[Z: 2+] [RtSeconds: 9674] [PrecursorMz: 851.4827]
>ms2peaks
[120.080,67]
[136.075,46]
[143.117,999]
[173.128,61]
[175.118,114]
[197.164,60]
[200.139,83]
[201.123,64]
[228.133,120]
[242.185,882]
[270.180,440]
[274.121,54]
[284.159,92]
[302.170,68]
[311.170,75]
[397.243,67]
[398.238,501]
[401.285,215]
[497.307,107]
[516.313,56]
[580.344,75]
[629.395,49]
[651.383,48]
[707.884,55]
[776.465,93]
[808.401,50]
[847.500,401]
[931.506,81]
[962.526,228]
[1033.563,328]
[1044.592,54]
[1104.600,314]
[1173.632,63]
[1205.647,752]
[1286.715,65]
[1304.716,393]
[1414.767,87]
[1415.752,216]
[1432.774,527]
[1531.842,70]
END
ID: [Carbamidomethyl]-IVQVTAADAFLDLIR
Confidence in the match: 85%
Lower-ranked matches: something else (confidence 15%)
Mods: carbamidomethylation on the N-terminus
Monoisotopic mass: 1700.9461 Da
Precursor error: +2.8 ppm
Explained intensity: 90%
Taxon: Mus musculus
Observed mass: 1700.951 Da
Peak annotations: y1 175.12, y3 401.29, y4 516.31, y5 629.40, y6 776.47, y7 847.50, y8 962.53, y9 1033.56, y10 1104.60, y11 1205.65, y12 1304.72, y13 1432.77, y14 1531.84, b2 270.18, b3 398.24, b4 497.31, y12-H2O 1286.72, y13-NH3 1415.75, y13-H2O(2+) 707.88, b5-H2O 580.34, b6-H2O 651.38, a1 143.12, a2 242.19, internal VT-CO 173.13, internal VQ-CO 200.14, internal VT 201.12, internal VQ 228.13, immonium F 120.08

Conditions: Material from Mus musculus was analysed. Sample details: genotype: wild type. Peptides were produced with trypsin as the protease. MS instrument: Q Exactive Plus | fragmentation: HCD.